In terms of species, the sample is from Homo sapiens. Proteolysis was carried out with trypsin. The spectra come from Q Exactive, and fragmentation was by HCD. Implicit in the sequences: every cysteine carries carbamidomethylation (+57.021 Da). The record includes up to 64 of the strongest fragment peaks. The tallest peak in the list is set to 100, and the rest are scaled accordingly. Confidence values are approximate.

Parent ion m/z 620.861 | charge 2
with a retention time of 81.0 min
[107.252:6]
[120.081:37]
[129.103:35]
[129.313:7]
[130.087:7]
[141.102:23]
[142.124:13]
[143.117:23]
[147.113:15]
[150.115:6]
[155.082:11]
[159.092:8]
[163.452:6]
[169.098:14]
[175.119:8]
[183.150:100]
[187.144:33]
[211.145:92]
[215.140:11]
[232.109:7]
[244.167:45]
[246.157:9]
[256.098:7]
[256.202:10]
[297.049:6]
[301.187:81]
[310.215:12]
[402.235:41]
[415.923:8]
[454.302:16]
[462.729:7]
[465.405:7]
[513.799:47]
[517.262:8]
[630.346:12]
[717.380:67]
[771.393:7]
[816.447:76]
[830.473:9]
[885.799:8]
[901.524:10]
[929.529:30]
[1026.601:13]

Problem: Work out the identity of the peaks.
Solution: 129.103 y(1)-18, 130.087 y(1)-17, 147.113 y(1), 155.082 int(PG), 183.150 int(PL-28), 187.144 a(2), 211.145 int(PL), 215.140 b(2), 301.187 y(3), 310.215 int(PLV), 402.235 y(4), 513.799 y(10)^2, 517.262 y(5), 630.346 y(6), 717.380 y(7), 816.447 y(8), 929.529 y(9)

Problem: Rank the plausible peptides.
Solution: LTPLVSLDTPGK 99%

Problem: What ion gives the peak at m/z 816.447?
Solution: Peak m/z 816.447 -> y(8): the last 8 residues (VSLDTPGK), charge 1+.

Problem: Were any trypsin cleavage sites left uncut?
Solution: No, none.

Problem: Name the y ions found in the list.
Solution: y1, y3, y4, y5, y6, y7, y8, y9 and y10.

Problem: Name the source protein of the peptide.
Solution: Glyoxalase domain-containing protein 4 (GLOD4, Q9HC38), residues 241 to 252.